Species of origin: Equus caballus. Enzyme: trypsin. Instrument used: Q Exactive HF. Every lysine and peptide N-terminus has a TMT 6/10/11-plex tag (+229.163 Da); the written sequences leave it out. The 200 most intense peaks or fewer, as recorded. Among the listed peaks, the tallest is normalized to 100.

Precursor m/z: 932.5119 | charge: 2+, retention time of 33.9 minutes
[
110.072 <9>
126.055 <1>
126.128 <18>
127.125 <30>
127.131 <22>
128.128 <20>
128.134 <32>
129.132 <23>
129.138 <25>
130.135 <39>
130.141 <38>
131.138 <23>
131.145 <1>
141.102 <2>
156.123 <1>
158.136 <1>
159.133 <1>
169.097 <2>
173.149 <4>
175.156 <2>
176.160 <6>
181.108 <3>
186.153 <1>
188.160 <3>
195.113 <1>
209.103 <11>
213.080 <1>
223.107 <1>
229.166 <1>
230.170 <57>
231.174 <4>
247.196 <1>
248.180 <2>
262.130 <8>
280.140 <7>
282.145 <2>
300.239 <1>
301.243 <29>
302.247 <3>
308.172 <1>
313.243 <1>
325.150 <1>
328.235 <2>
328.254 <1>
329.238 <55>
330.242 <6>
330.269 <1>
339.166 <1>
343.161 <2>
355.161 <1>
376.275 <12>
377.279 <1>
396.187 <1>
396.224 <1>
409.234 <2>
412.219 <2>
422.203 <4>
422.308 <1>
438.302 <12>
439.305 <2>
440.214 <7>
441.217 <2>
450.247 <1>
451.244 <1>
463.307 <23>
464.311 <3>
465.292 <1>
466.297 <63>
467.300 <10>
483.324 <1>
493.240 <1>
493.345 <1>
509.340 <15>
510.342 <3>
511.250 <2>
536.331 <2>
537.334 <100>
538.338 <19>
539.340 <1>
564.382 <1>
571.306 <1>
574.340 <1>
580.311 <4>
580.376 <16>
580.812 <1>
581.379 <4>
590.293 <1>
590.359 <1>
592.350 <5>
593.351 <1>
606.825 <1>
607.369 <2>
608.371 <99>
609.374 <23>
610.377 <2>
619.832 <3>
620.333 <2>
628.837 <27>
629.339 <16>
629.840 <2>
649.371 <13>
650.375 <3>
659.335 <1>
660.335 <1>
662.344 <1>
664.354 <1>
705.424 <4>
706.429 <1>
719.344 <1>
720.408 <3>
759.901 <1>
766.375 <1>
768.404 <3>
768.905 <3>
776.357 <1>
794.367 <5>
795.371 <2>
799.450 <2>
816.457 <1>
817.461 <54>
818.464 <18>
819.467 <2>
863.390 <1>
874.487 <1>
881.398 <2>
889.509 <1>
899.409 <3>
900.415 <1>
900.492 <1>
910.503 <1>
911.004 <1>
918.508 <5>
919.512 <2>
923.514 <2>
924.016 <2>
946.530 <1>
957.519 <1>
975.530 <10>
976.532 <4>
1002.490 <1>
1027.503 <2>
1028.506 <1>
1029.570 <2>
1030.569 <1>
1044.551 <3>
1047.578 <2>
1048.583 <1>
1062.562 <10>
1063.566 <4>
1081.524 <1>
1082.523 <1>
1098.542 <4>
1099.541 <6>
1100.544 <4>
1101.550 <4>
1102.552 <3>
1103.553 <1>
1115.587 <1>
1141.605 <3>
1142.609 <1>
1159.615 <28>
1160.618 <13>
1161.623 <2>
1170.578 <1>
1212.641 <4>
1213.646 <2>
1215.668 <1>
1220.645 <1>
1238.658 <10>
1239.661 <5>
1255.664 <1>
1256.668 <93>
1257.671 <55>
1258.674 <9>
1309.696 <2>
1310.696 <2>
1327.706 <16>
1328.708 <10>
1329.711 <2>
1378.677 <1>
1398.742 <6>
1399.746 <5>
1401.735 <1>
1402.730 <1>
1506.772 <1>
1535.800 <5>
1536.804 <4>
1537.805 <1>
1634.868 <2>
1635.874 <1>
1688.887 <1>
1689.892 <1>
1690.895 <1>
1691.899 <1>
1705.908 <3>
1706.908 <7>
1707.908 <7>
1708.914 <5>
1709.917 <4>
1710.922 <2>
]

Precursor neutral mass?
With 1.00728 as the proton mass, (m/z − 1.00728) × 2 = 1863.009 Da.

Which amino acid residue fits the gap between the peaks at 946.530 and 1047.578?
A residue mass of 101.048, that of threonine (T), matches the observed gap of 101.048.

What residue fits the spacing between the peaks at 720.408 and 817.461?
The gap equals 97.053 and corresponds to proline (P), which has a residue mass of 97.053.

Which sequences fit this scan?
VHAAPPSGTPAGESK [confident]

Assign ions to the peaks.
immonium H at 110.072, reporter at 126.128, reporter at 127.125, reporter at 127.131, reporter at 128.128, reporter at 128.134, reporter at 129.132, reporter at 129.138, reporter at 130.135, reporter at 130.141, reporter at 131.138, reporter at 131.145, int(AP-CO) at 141.102, int(AP) at 169.097, int(HA-CO) at 181.108, int(PP) at 195.113, int(HA) at 209.103, intact tag at 230.170, intact tag 13C at 231.174, int(HAA) at 280.140, int(PPS) at 282.145, a1 at 301.243, a1 13C at 302.247, b1 at 329.238, b1 13C at 330.242, int(PPSG) at 339.166, int(PSGT) at 343.161, int(PAGE) at 355.161, y1 at 376.275, y1 13C at 377.279, a2 at 438.302, a2 13C at 439.305, int(PPSGT) at 440.214, int(PPSGT) 13C at 441.217, y7-NH3^2+ at 451.244, y2 at 463.307, y2 13C at 464.311, b2 at 466.297, b2 13C at 467.300, a3 at 509.340, a3 13C at 510.342, int(PSGTPA) at 511.250, b3 at 537.334, b3 13C at 538.338, b3 13C2 at 539.340, y10-H2O^2+ at 571.306, y3-H2O at 574.340, y10^2+ at 580.311, a4 at 580.376, y10^2+ 13C at 580.812, a4 13C at 581.379, b4-H2O at 590.359, y3 at 592.350, y3 13C at 593.351, b4 at 608.371, b4 13C at 609.374, b4 13C2 at 610.377, y11-H2O^2+ at 619.832, y11-H2O^2+ 13C at 620.333, y11^2+ at 628.837, y11^2+ 13C at 629.339, y11^2+ 13C2 at 629.840, y4 at 649.371, y4 13C at 650.375, y12^2+ at 664.354, b5 at 705.424, b5 13C at 706.429, y5 at 720.408, y14^2+ at 768.404, y14^2+ 13C at 768.905, y6-H2O at 799.450, y6 at 817.461, y6 13C at 818.464, y6 13C2 at 819.467, b7 at 889.509, y7-H2O at 900.492, y7 at 918.508, y7 13C at 919.512, prec-H2O^2+ at 923.514, prec-H2O^2+ 13C at 924.016, b8 at 946.530, y8-H2O at 957.519, y8 at 975.530, y8 13C at 976.532, b9-H2O at 1029.570, b9-H2O 13C at 1030.569, y9-H2O at 1044.551, b9 at 1047.578, b9 13C at 1048.583, y9 at 1062.562, y9 13C at 1063.566, y10-H2O at 1141.605, y10-H2O 13C at 1142.609, y10 at 1159.615, y10 13C at 1160.618, y10 13C2 at 1161.623, b11 at 1215.668, y11-H2O at 1238.658, y11-H2O 13C at 1239.661, y11 at 1256.668, y11 13C at 1257.671, y11 13C2 at 1258.674, y12-H2O at 1309.696, y12-H2O 13C at 1310.696, y12 at 1327.706, y12 13C at 1328.708, y12 13C2 at 1329.711, y13 at 1398.742, y13 13C at 1399.746, b13 at 1401.735, b13 13C at 1402.730, y14 at 1535.800, y14 13C at 1536.804, y14 13C2 at 1537.805

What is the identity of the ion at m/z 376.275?
m/z 376.275 is due to y1, that is, the last residue (K), charge 1+.

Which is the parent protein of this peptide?
14 kDa phosphohistidine phosphatase (MAMDC4, F6S9L8), residues 27 to 41.